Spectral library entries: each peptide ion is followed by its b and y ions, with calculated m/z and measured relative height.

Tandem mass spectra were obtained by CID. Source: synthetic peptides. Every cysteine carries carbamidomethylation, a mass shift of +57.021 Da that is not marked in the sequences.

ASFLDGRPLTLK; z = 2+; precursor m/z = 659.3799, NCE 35
(784.504,100%) "y7",
(899.531,73%) "y8",
(580.345,65%) "y10++",
(1171.647,40%) "b11",
(571.381,39%) "y5",
(747.378,38%) "b7",
(623.861,31%) "y11++",
(1058.563,26%) "b10",
(1012.615,25%) "y9",
(506.811,23%) "y9++",
(392.756,19%) "y7++",
(957.515,19%) "b9",
(534.256,16%) "b5",
(260.197,10%) "y2",
(306.145,10%) "b3",
(361.245,9%) "y3",
(529.785,6%) "b10++",
(419.229,5%) "b4",
(450.269,5%) "y8++",
(1159.683,5%) "y10",
(727.482,4%) "y6",
(474.329,3%) "y4",
(586.327,3%) "b11++",
(374.193,2%) "b7++",
(844.431,2%) "b8"

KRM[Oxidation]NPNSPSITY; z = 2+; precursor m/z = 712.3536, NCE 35
(621.817,100%) "b11++",
(571.293,76%) "b10++",
(580.298,59%) "y5",
(844.409,35%) "b7",
(546.282,24%) "b4",
(757.377,22%) "b6",
(878.425,22%) "y8",
(283.129,15%) "y2",
(1141.578,15%) "b10",
(667.330,13%) "y6",
(514.751,12%) "b9++",
(1295.605,11%) "y11",
(483.245,5%) "y4",
(285.203,4%) "b2",
(422.708,4%) "b7++",
(432.239,4%) "b3",
(648.306,4%) "y11++",
(781.373,4%) "y7",
(1028.494,4%) "b9",
(396.213,3%) "y3",
(471.235,3%) "b8++",
(643.334,3%) "b5",
(941.462,3%) "b8",
(992.468,3%) "y9",
(379.192,2%) "b6++",
(1139.504,2%) "y10"

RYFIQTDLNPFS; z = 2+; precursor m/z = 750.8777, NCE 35
(1151.584,100%) "b9",
(698.356,56%) "b11++",
(350.171,38%) "y3",
(1037.542,28%) "b8",
(624.822,27%) "b10++",
(708.383,16%) "b5",
(580.324,12%) "b4",
(464.214,11%) "y4",
(793.373,9%) "y7",
(809.430,9%) "b6",
(576.296,8%) "b9++",
(921.431,8%) "y8",
(924.457,7%) "b7",
(692.325,5%) "y6",
(467.240,3%) "b3",
(577.298,3%) "y5",
(1034.515,3%) "y9",
(253.118,2%) "y2",
(519.274,1%) "b8++"